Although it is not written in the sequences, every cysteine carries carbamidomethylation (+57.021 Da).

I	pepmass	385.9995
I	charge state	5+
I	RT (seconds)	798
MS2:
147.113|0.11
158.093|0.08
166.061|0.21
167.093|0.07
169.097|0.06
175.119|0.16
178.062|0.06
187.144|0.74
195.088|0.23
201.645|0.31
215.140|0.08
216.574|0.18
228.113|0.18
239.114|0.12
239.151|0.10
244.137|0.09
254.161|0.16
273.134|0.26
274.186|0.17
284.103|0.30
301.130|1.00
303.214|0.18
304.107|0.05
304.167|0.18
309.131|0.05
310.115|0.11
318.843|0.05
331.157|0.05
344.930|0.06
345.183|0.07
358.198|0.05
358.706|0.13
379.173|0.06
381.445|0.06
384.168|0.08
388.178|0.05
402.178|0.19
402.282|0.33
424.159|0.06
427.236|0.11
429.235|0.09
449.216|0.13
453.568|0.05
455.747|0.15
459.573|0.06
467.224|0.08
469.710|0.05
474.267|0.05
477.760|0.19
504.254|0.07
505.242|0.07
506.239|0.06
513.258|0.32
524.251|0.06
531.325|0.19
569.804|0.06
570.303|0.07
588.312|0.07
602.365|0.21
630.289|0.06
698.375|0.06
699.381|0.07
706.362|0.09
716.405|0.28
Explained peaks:
- y9++, 477.760
- y2, 304.167
- b2, 254.161
- y1, 175.119
- y8++, 429.235
- b6, 706.362
- y1-NH3, 158.093
- y9+++, 318.843
- y6++, 358.198
Putative peptide: RPHDSLHEPAAPSRAER
Assignment confidence: probable
Mods: none; Chemical formula: C80H128N30O26; Calculated mass: 1924.9616 Da; Share of listed intensity explained: 11%; Bonds covered: 7 of 16; Source protein: Ankyrin repeat and SAM domain-containing protein 1A (ANKS1A, A0A3Q1MSQ6); Position in protein: 908-924; Order not shown by the fragments: R1-P2, H3-L6, H7-E8, P12-A15
Looks chimeric with: YHTINGHNAEVRK (4+), giving y1 147.113, b2 301.130, y2 303.214, b3 402.178, y3 402.282, y4 531.325, y5 602.365, y6 716.405

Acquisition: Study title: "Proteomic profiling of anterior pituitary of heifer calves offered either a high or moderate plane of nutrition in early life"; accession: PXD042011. The biological material was derived from Bos taurus. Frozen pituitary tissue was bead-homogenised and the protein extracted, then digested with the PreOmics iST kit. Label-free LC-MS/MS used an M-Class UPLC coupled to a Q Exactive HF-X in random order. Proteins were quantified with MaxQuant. Sample conditions: material: anterior pituitary; time: 21 weeks of age. Enzyme used for proteolysis: trypsin. Fragmentation by HCD.